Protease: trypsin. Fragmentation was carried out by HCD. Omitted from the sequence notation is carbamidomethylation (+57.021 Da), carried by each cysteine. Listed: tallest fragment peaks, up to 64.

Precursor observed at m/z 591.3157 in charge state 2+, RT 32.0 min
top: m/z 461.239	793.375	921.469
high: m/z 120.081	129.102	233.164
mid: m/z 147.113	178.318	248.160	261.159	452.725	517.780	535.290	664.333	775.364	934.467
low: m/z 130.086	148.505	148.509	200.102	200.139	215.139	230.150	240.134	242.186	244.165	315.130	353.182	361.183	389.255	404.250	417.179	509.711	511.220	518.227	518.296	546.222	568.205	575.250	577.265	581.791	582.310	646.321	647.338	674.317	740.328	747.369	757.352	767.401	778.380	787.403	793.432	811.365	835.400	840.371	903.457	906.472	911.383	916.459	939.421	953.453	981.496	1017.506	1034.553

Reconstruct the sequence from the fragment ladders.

The precursor sits at m/z 591.3157 with charge 2+, so the neutral mass is 1180.617 Da.

Here is the y series, read from the C-terminus and starting from water plus a proton (19.018):
y1 147.113: +128.095 = K
y2 248.160: +101.047 = T
y ion 404.250: +156.090 = a gap (could be R, or G + V, in either order)
y ion 535.290: +131.040 = M
y ion 664.333: +129.043 = E
y ion 793.375: +129.042 = E
y ion 921.469: +128.094 = K
y ion 1034.553: +113.084 = L/I
From the last y ion to the intact peptide (MH+): 147.07 = F

b series, read from the N-terminus, starting from a proton (1.007):
b2 261.159: +260.152 = a gap (could be F + L/I, in either order)
b3 389.255: +128.096 = K
b4 518.296: +129.041 = E
b5 647.338: +129.042 = E
b6 778.380: +131.042 = M
b7 835.400: +57.020 = G
b8 934.467: +99.067 = V
From the last b ion to the whole peptide (MH+, less water): 229.15 = a gap (could be K + T, in either order)

The matching peptide is FLKEEMGVTK; 1180.616 Da is its calculated mass. Note that the steps do not separate L from I.

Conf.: 99%
Peak identities: 120.08 -> Imm-F | 129.10 -> y1-H2O | 130.09 -> y1-NH3 | 147.11 -> y1 | 230.15 -> y2-H2O | 233.16 -> a2 | 242.19 -> int LK | 248.16 -> y2 | 261.16 -> b2 | 389.26 -> b3 | 404.25 -> y4 | 417.18 -> int EMGV | 452.73 -> y8-NH3²⁺ | 461.24 -> y8²⁺ | 517.78 -> y9²⁺ | 518.23 -> int KEEM | 518.30 -> b4 | 535.29 -> y5 | 582.31 -> parent-H2O²⁺ | 646.32 -> y6-H2O | 647.34 -> b5 | 664.33 -> y6 | 775.36 -> y7-H2O | 778.38 -> b6 | 793.38 -> y7 | 835.40 -> b7 | 903.46 -> y8-H2O | 906.47 -> a8 | 916.46 -> b8-H2O | 921.47 -> y8 | 934.47 -> b8 | 1017.51 -> b9-H2O | 1034.55 -> y9